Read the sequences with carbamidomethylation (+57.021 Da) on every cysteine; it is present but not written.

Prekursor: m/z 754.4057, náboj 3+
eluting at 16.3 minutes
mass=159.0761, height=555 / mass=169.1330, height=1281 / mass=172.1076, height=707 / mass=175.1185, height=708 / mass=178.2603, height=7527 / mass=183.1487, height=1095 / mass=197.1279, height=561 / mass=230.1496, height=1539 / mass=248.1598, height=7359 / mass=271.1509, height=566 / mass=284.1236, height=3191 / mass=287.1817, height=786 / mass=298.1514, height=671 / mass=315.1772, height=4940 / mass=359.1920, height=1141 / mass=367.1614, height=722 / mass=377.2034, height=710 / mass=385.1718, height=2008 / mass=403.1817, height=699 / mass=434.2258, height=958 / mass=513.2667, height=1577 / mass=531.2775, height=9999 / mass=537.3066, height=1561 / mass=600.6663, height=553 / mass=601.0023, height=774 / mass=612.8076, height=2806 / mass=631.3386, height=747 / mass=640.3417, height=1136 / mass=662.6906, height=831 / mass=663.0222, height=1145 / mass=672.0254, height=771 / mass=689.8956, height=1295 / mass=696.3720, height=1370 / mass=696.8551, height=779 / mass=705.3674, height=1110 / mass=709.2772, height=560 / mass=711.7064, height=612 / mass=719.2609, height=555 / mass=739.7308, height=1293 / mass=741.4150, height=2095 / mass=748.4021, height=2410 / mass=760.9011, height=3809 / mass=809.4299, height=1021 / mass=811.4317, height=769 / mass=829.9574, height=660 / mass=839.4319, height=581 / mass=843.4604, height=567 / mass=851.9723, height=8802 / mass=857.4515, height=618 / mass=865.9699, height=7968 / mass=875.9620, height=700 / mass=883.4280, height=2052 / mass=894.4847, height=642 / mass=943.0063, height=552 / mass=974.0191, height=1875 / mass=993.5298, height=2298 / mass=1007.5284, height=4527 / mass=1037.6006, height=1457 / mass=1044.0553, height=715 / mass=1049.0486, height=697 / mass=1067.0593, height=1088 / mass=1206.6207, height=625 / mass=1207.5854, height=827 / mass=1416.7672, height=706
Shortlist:
1. TGRPVENEGQRPAKPLPGETK | very high
Mods: none; Theoretical neutral mass: 2260.1924 Da; Precursor mass error: +1.3 ppm; Explained intensity: 65%; Measured neutral mass: 2260.195 Da
Ions assigned:
159.08,b2+
169.13,int. PV-CO
197.13,int. PV
230.15,y2-H2O+
248.16,y2+
284.12,int. PGE
287.18,a3+
298.15,b3-NH3+
315.18,b3+
359.19,y3-H2O+
377.20,y3+
385.17,int. PGET
434.23,y4+
513.27,y5-H2O+
531.28,y5+
612.81,b11++
640.34,b6+
689.90,y13++
696.86,b13++
741.42,y7+
748.40,parent-H2O+++
760.90,b14++
809.43,b15++
811.43,y15++
857.45,b16-NH3++
865.97,b16++
875.96,y16++
883.43,b8+
943.01,b18++
974.02,y18++
1007.53,b19++
1037.60,y10+
1049.05,b20-H2O++
1207.59,b11-NH3+

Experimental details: The proteins were cleaved with trypsin. Fragmentation: HCD; instrument: Orbitrap Fusion Lumos.